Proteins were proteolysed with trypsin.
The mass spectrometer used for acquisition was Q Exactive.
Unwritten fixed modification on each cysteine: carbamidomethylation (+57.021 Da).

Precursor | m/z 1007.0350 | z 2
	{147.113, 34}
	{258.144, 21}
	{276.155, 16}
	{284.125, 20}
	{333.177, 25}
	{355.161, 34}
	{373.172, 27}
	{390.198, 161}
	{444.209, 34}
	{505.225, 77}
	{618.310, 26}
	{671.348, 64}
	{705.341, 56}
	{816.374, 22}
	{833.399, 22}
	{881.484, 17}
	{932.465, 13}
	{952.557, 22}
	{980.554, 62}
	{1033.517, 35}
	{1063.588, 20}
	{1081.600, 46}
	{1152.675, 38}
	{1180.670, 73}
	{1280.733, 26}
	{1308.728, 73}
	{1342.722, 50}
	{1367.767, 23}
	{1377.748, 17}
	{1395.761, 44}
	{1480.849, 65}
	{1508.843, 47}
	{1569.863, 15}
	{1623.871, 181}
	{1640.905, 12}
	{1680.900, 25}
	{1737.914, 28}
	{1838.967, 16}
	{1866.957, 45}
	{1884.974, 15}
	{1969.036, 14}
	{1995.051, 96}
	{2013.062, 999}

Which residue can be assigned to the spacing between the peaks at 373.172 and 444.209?
Gap: 71.037 | Match: alanine (A) | Residue mass: 71.037

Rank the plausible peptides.
[Acetyl]-ASTAAARPLVTVQSIDGGEK, 99%

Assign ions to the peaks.
2013.062: precursor, 1623.871: b16, 390.198: y4, 505.225: y5, 1308.728: b13, 1180.670: b12, 1480.849: a15, 671.348: b7, 980.554: b10, 705.341: y7, 1342.722: y13, 1508.843: b15, 1081.600: b11, 1866.957: b19, 1395.761: b14, 1152.675: a12, 1033.517: y10, 355.161: b4-H2O, 444.209: b5, 147.113: y1, 1737.914: b18, 373.172: b4, 1280.733: a13, 618.310: y6, 1680.900: b17, 333.177: y3, 1367.767: a14, 952.557: a10, 816.374: y8-NH3, 833.399: y8, 258.144: y2-H2O, 284.125: b3-H2O, 1063.588: b11-H2O, 1377.748: b14-H2O, 881.484: b9, 1838.967: a19, 276.155: y2, 1569.863: y15, 932.465: y9, 1640.905: y16

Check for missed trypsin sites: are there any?
Zero missed sites.

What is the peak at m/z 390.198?
The annotation at m/z 390.198 is y4, which stands for the last 4 residues (GGEK), charge 1+.

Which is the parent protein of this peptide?
Large ribosomal subunit protein uL4 C-terminal domain-containing protein (LOC112273350, A9S181, Physcomitrium patens), residues 2 to 21.